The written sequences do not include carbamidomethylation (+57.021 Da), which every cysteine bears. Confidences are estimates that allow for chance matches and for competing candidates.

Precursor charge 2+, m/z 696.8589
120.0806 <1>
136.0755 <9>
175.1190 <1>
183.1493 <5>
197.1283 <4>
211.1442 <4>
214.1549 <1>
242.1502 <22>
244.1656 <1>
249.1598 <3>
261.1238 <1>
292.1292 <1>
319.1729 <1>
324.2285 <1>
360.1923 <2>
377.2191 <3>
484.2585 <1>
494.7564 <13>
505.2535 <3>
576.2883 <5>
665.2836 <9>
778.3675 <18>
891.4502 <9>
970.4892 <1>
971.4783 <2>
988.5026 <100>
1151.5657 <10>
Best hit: GALYPILCWSGR
Est. probability: 0.99
Mass error: +0.9 ppm
Share of listed intensity explained: 93%
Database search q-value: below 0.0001
Protein: Inner membrane complex protein IMC2A (IMC2A, S8G6H2)
Position in protein: 683-694
Protein's organism: Toxoplasma gondii
Marked peaks: 136.08 = immonium Y; 175.12 = y1; 183.15 = int PI-CO; 211.14 = int PI; 214.15 = a3; 242.15 = b3; 261.12 = int YP; 319.17 = y3; 324.23 = int PIL; 484.26 = b5-H2O; 494.76 = y8(2+); 505.25 = y4; 576.29 = y9(2+); 665.28 = y5; 778.37 = y6; 891.45 = y7; 970.49 = y8-H2O; 971.48 = y8-NH3; 988.50 = y8; 1151.57 = y9

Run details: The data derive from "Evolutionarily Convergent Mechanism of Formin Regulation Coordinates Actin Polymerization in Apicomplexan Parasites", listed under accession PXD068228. Sample source (organism): Toxoplasma gondii ME49. Recorded for this sample: strain: ME49; extract: in-gel tryptic digest. Peptides were produced with trypsin as the protease. The mass spectrometer was Orbitrap Eclipse.